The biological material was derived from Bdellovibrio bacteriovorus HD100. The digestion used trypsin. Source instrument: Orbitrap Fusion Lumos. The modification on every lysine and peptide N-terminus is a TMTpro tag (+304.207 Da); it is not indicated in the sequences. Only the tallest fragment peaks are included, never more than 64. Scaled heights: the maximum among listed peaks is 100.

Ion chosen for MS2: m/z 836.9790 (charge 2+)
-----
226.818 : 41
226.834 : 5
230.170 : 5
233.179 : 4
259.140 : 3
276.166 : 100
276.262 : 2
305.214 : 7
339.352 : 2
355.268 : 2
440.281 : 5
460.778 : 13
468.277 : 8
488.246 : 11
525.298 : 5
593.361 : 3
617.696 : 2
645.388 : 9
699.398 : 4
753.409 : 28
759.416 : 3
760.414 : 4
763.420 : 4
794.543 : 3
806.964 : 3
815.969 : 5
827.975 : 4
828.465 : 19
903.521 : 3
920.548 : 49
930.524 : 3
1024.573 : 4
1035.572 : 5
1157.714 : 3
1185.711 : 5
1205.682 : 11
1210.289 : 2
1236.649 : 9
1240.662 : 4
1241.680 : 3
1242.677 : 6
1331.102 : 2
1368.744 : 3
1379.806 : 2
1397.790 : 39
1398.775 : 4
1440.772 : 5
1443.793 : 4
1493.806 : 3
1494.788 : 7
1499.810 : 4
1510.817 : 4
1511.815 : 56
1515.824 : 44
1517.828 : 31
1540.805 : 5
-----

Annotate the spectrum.
259.140  y2-NH3
276.166  y2
305.214  intact tag
440.281  a1
460.778  y5 2+
468.277  b1
488.246  y4
525.298  b2
593.361  b5 2+
645.388  internal-DKP
699.398  b7 2+
753.409  b4
760.414  internal-DKPD
827.975  precursor-H2O 2+
828.465  precursor-NH3 2+
903.521  y5-NH3
920.548  y5
1035.572  y6
1157.714  a5
1185.711  b5
1205.682  y8
1397.790  b7

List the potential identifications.
YGIDKPDTR
Chance of being right: 99%

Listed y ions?
y2, y4, y5, y6 and y8.

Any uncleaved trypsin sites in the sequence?
None present.